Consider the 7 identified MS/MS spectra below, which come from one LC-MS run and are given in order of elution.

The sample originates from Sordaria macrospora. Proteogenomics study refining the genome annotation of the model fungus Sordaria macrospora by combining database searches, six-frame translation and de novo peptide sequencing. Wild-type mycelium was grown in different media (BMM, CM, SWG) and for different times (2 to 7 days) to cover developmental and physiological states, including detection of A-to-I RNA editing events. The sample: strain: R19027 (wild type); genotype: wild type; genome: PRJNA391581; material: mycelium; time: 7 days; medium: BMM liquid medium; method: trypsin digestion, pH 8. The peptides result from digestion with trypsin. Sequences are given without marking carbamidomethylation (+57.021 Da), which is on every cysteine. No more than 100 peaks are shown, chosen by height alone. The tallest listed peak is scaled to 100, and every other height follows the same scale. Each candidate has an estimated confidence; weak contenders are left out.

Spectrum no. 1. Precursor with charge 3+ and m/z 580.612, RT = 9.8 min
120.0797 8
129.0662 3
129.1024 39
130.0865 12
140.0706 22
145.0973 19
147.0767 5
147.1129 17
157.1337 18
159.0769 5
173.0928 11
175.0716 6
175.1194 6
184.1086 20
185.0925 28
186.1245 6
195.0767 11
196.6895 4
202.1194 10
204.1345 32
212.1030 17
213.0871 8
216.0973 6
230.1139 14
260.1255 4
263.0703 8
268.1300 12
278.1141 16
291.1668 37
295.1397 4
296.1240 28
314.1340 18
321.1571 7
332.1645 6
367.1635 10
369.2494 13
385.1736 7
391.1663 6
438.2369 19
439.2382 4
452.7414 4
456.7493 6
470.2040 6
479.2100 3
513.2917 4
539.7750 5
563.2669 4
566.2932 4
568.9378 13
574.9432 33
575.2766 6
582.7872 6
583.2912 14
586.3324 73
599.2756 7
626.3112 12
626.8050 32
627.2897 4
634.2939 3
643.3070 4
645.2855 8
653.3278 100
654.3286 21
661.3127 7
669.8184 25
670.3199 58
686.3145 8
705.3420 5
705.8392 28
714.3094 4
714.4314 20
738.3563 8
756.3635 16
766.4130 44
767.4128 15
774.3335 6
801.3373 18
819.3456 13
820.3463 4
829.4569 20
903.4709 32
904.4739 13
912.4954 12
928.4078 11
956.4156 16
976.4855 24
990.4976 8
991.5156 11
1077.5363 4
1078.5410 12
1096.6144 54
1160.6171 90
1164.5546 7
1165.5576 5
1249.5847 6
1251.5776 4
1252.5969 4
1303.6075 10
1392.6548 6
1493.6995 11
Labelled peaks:
147.1129	y1+
204.1345	y2+
291.1668	y3+
438.2369	y4+
566.2932	y5+
653.3278	y6+
766.4130	y7+
903.4709	y8+
990.4976	y9+
1077.5363	y10+
1164.5546	y11+
582.7872	y11++
626.3112	y12++
669.8184	y13++
705.3420	y14++
230.1139	b2+
129.1024	y1-H2O+
130.0865	y1-NH3+
186.1245	y2-H2O+
661.3127	y13-NH3++
1392.6548	y14-NH3+
1493.6995	y15-NH3+
212.1030	b2-H2O+
213.0871	b2-NH3+
314.1340	b3-NH3+
385.1736	b4-NH3+
645.2855	b7-H2O+
819.3456	b9-H2O+
956.4156	b10-H2O+
202.1194	a2+
574.9432	precursor-NH3+++
260.1255	internal TAS
120.0797	imm. F
439.2382	y4+ 13C
575.2766	precursor-NH3+++ 13C
654.3286	y6+ 13C
767.4128	y7+ 13C
820.3463	b9-H2O+ 13C
904.4739	y8+ 13C
1165.5576	y11+ 13C
Best match: QTTASSSSSHISQFSGK - 0.99
Share of listed intensity explained: 43%
Bond coverage: 15 of 16
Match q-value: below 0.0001
Protein: Asparaginase (SMACR_02440, A0A8S8ZSA7)
Measured neutral mass: 1738.814 Da
Stretches of unproven order: Q1-T2
Probably mixed in: ALM[Oxidation]DKPTNVR, charge 2, m/z 580.81; its peaks: y1+ 175.1194, b3+ 332.1645, y5+ 586.3324, y6+ 714.4314, y7+ 829.4569, y8+ 976.4855

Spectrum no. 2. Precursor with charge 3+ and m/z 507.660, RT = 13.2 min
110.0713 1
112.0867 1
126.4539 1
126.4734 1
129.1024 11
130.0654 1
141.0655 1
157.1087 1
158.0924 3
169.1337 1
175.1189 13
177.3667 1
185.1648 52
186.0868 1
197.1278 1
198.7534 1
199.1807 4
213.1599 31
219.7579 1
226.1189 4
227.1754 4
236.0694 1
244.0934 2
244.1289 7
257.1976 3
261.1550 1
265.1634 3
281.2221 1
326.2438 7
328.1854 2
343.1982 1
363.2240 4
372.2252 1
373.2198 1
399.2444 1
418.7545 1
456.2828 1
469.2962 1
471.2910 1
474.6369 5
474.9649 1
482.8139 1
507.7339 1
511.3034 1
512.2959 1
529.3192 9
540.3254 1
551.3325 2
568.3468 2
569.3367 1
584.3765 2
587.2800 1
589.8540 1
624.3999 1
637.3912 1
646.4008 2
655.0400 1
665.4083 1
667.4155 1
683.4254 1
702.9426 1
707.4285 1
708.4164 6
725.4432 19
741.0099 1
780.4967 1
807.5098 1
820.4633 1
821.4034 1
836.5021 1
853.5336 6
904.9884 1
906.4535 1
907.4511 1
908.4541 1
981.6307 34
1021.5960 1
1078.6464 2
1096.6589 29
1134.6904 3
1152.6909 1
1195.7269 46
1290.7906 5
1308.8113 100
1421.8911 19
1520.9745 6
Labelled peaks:
175.1189	y1+
529.3192	y4+
265.1634	y4++
725.4432	y6+
363.2240	y6++
853.5336	y7+
981.6307	y8+
1096.6589	y9+
1195.7269	y10+
399.2444	y10+++
1308.8113	y11+
1421.8911	y12+
474.6369	y12+++
213.1599	b2+
326.2438	b3+
157.1087	y1-H2O+
158.0924	y1-NH3+
512.2959	y4-NH3+
707.4285	y6-H2O+
708.4164	y6-NH3+
836.5021	y7-NH3+
418.7545	y7-NH3++
1078.6464	y9-H2O+
589.8540	y10-NH3++
1290.7906	y11-H2O+
646.4008	y11-NH3++
702.9426	y12-NH3++
185.1648	a2+
169.1337	internal PV-CO
197.1278	internal PV
199.1807	internal LL-CO
227.1754	internal LL
244.1289	internal DK
257.1976	internal KK
328.1854	internal LVD
343.1982	internal VDK
372.2252	internal DKK
456.2828	internal LVDK
471.2910	internal VDKK
551.3325	internal PVPTR
112.0867	imm. R-NH3
Best match: VLLVDKKPVPTRR - 0.99
Share of listed intensity explained: 88%
Bond coverage: 9 of 12
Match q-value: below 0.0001
Protein: Phenol 2-monooxygenase (SMACR_03046, A0A8S8ZU06)
Measured neutral mass: 1519.958 Da
Stretches of unproven order: P8-V9, P10-R12

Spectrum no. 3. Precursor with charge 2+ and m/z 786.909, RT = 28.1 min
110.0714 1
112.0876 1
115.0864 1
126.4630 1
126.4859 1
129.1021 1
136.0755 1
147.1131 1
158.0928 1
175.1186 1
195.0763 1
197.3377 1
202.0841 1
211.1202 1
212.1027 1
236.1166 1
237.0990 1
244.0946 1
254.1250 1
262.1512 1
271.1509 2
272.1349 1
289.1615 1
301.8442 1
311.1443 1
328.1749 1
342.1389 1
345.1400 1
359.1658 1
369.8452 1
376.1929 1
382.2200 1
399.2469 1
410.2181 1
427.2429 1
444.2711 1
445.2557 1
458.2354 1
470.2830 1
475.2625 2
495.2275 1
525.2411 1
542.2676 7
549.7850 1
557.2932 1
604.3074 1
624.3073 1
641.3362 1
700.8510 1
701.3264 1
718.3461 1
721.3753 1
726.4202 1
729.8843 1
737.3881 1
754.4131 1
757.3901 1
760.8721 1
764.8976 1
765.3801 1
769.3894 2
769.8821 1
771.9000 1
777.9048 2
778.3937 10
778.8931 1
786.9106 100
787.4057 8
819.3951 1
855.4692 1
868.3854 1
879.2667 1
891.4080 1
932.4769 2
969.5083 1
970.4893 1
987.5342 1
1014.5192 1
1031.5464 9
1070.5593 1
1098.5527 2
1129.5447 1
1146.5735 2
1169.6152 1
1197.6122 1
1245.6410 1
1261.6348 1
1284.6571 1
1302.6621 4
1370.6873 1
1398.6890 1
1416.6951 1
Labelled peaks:
175.1186	y1+
289.1615	y2+
376.1929	y3+
475.2625	y4+
604.3074	y5+
718.3461	y6+
819.3951	y7+
932.4769	y8+
1031.5464	y9+
1146.5735	y10+
1245.6410	y11+
1302.6621	y12+
729.8843	y13++
271.1509	b2+
328.1749	b3+
427.2429	b4+
542.2676	b5+
641.3362	b6+
754.4131	b7+
855.4692	b8+
969.5083	b9+
1098.5527	b10+
549.7850	b10++
1197.6122	b11+
1284.6571	b12+
1398.6890	b13+
158.0928	y1-NH3+
272.1349	y2-NH3+
359.1658	y3-NH3+
458.2354	y4-NH3+
701.3264	y6-NH3+
1014.5192	y9-NH3+
1129.5447	y10-NH3+
721.3753	y13-NH3++
254.1250	b2-NH3+
311.1443	b3-NH3+
410.2181	b4-NH3+
525.2411	b5-NH3+
624.3073	b6-NH3+
737.3881	b7-NH3+
399.2469	a4+
726.4202	a7+
1070.5593	a10+
777.9048	precursor-H2O++
778.3937	precursor-NH3++
786.9106	precursor++
202.0841	internal SN
244.0946	internal NE
345.1400	internal TNE
112.0876	imm. R-NH3
778.8931	precursor-NH3++ 13C
787.4057	precursor++ 13C
Best match: NRGVDVITNEVSNR - 0.99
Share of listed intensity explained: 95%
Bond coverage: 13 of 13
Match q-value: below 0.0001
Protein: Heat shock protein Hsp88 (SMACR_01721, A0A8S8ZYJ1)
Measured neutral mass: 1571.803 Da
Stretches of unproven order: none

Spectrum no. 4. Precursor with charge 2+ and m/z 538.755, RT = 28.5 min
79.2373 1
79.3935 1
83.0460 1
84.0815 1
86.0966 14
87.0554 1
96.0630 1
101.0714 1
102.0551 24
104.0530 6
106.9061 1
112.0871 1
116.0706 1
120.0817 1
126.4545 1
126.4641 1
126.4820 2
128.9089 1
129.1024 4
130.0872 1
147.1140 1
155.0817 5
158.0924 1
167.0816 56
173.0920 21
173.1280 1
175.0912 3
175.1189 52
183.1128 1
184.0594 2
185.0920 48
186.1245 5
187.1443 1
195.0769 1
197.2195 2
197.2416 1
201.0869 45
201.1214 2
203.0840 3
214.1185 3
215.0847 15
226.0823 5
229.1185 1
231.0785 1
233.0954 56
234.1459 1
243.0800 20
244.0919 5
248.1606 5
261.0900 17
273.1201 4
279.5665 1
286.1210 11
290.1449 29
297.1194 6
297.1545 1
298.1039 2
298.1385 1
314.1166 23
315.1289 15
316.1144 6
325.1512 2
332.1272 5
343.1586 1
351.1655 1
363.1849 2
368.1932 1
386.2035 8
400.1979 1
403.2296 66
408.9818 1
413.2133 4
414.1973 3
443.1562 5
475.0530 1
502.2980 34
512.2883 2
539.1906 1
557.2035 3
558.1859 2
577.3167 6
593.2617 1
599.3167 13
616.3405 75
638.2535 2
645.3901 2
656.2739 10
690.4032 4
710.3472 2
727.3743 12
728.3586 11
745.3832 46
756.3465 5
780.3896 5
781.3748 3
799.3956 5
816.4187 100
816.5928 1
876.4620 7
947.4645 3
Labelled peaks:
175.1189	y1+
290.1449	y2+
403.2296	y3+
502.2980	y4+
616.3405	y5+
745.3832	y6+
816.4187	y7+
947.4645	y8+
261.0900	b2+
332.1272	b3+
158.0924	y1-NH3+
273.1201	y2-NH3+
386.2035	y3-NH3+
599.3167	y5-NH3+
727.3743	y6-H2O+
728.3586	y6-NH3+
799.3956	y7-NH3+
400.1979	y7-NH3++
243.0800	b2-H2O+
314.1166	b3-H2O+
443.1562	b4-H2O+
557.2035	b5-H2O+
558.1859	b5-NH3+
656.2739	b6-H2O+
102.0551	a1+
233.0954	a2+
175.0912	internal MA-CO
186.1245	internal NV-CO
201.1214	internal LD-CO
203.0840	internal MA
214.1185	internal NV
226.0823	internal EN-H2O
229.1185	internal LD
244.0919	internal EN
297.1194	internal AEN-H2O
315.1289	internal AEN
325.1512	internal ENV-H2O
343.1586	internal ENV
414.1973	internal AENV
86.0966	imm. L/I
87.0554	imm. N
104.0530	imm. M
112.0871	imm. R-NH3
Best match: EMAENVLDR - 0.99
Share of listed intensity explained: 70%
Bond coverage: 8 of 8
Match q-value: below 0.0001
Protein: Tubulin alpha chain (SMACR_04628, A0A8S9A4Y9)
Measured neutral mass: 1075.495 Da
Stretches of unproven order: none
Probably mixed in: AEDALTLDTK, charge 2, m/z 538.78; its peaks: y1+ 147.1140, b2+ 201.0869, y2+ 248.1606, b3+ 316.1144, y3+ 363.1849, y5+ 577.3167, y6+ 690.4032, y8+ 876.4620

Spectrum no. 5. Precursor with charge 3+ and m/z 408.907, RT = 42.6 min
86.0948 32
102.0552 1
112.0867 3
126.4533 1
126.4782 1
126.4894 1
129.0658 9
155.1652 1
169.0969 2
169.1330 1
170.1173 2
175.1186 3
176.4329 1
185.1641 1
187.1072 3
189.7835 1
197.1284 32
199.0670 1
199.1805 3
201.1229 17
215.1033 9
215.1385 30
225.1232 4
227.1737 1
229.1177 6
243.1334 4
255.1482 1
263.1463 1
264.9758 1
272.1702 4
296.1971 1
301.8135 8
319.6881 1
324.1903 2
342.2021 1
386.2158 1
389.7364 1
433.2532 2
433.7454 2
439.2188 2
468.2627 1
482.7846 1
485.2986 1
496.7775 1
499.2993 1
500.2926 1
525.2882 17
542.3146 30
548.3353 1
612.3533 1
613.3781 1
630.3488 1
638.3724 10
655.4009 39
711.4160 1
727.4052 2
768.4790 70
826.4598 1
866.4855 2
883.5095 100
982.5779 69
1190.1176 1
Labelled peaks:
175.1186	y1+
272.1702	y2+
485.2986	y4+
542.3146	y5+
655.4009	y6+
768.4790	y7+
883.5095	y8+
982.5779	y9+
548.3353	y10++
243.1334	b2+
342.2021	b3+
468.2627	y4-NH3+
525.2882	y5-NH3+
263.1463	y5-NH3++
638.3724	y6-NH3+
319.6881	y6-NH3++
866.4855	y8-NH3+
433.2532	y8-H2O++
433.7454	y8-NH3++
482.7846	y9-H2O++
225.1232	b2-H2O+
324.1903	b3-H2O+
439.2188	b4-H2O+
102.0552	a1+
215.1385	a2+
187.1072	internal VD-CO
199.1805	internal IL-CO
201.1229	internal DI-CO
215.1033	internal VD
227.1737	internal IL
229.1177	internal DI
86.0948	imm. L/I
112.0867	imm. R-NH3
Best match: EIVDILGGRPR - 0.99
Share of listed intensity explained: 86%
Bond coverage: 9 of 10
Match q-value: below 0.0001
Protein: ATP-dependent 6-phosphofructokinase (SMACR_01314, A0A8S8ZWE2)
Measured neutral mass: 1223.699 Da
Stretches of unproven order: G8-R9

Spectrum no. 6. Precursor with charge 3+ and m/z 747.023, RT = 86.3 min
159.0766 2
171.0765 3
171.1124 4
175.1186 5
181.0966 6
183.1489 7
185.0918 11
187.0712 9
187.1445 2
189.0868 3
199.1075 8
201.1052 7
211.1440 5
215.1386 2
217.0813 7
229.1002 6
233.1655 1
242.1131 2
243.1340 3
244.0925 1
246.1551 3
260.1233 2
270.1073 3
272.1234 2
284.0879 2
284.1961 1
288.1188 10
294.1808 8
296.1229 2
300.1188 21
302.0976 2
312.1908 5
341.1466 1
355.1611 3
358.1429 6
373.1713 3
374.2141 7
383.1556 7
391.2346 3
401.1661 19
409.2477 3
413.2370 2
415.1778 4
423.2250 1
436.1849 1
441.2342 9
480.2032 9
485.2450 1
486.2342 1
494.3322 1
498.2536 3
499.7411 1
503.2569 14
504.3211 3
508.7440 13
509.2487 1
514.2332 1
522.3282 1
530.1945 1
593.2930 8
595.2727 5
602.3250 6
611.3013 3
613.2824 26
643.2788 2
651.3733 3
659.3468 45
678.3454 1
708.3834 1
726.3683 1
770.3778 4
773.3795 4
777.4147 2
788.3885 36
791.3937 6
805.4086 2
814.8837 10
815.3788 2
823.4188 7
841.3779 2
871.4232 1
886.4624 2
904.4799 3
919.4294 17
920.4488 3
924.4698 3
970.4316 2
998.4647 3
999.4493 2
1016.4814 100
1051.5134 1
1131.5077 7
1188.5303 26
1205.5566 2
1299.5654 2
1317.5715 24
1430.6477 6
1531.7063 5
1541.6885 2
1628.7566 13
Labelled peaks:
175.1186	y1+
246.1551	y2+
374.2141	y3+
503.2569	y4+
602.3250	y5+
659.3468	y6+
788.3885	y7+
919.4294	y8+
1016.4814	y9+
508.7440	y9++
1131.5077	y10+
1188.5303	y11+
1317.5715	y12+
1430.6477	y13+
1531.7063	y14+
1628.7566	y15+
814.8837	y15++
871.4232	y16++
185.0918	b2+
300.1188	b3+
401.1661	b4+
611.3013	b6+
485.2450	y4-H2O+
486.2342	y4-NH3+
770.3778	y7-H2O+
998.4647	y9-H2O+
999.4493	y9-NH3+
499.7411	y9-H2O++
1299.5654	y12-H2O+
383.1556	b4-H2O+
480.2032	b5-H2O+
593.2930	b6-H2O+
791.3937	b8-H2O+
904.4799	b9-H2O+
1205.5566	b12-H2O+
272.1234	a3+
373.1713	a4+
159.0766	internal AD-CO
171.1124	internal TP-CO
181.0966	internal TP-H2O
183.1489	internal PL-CO
187.0712	internal AD
187.1445	internal TI-CO
189.0868	internal DT-CO
199.1075	internal TP
201.1052	internal PM-CO
211.1440	internal PL
215.1386	internal TI
217.0813	internal DT
229.1002	internal PM
243.1340	internal IE
270.1073	internal GDP
284.0879	internal EGD-H2O
288.1188	internal ADT
294.1808	internal TPL-H2O
302.0976	internal EGD
312.1908	internal TPL
358.1429	internal PME
441.2342	internal PTIE
498.2536	internal PTIEG
514.2332	internal PMEGV
522.3282	internal PLPTI
613.2824	internal PTIEGD
643.2788	internal PMEGVE
651.3733	internal PLPTIE
509.2487	y9++ 13C
815.3788	y15++ 13C
Best match: [Acetyl]-AADTPLPTIEGDPMEGVEQAR - 0.99
Share of listed intensity explained: 89%
Bond coverage: 19 of 20
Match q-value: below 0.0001
Protein: Nudix hydrolase domain-containing protein (SMACR_07688, A0A8S9A2U0)
Measured neutral mass: 2238.047 Da
Stretches of unproven order: A1-A2

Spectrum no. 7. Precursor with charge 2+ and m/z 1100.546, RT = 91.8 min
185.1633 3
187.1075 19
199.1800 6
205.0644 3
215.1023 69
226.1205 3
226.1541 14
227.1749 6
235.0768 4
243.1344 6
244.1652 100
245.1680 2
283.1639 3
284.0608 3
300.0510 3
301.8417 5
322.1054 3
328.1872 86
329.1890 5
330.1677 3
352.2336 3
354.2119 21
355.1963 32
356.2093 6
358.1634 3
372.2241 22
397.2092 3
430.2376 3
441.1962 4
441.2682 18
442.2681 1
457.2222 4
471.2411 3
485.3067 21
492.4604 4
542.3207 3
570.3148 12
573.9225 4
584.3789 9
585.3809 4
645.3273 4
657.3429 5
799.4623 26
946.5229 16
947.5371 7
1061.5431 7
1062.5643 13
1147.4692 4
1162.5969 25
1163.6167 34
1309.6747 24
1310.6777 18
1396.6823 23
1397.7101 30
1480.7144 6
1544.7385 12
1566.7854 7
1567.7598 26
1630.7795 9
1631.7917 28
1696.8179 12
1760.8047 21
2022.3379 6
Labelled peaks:
244.1652	y2+
372.2241	y3+
485.3067	y4+
584.3789	y5+
799.4623	y7+
946.5229	y8+
1061.5431	y9+
1162.5969	y10+
1309.6747	y11+
1396.6823	y12+
1630.7795	y14+
215.1023	b2+
328.1872	b3+
441.2682	b4+
570.3148	b5+
657.3429	b6+
226.1541	y2-H2O+
354.2119	y3-H2O+
355.1963	y3-NH3+
1566.7854	y14-CH4SO+
187.1075	a2+
542.3207	a5+
199.1800	internal LL-CO
227.1749	internal LL
243.1344	internal LE
322.1054	internal SM[Oxidation]S
330.1677	internal LES
245.1680	y2+ 13C
329.1890	b3+ 13C
442.2681	b4+ 13C
585.3809	y5+ 13C
1310.6777	y11+ 13C
Best match: DVLLESM[Oxidation]SFTDFSQVIQPK - 0.99
Share of listed intensity explained: 70%
Bond coverage: 15 of 18
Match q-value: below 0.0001
Measured neutral mass: 2199.077 Da
Stretches of unproven order: D1-V2, S13-Q14, P18-K19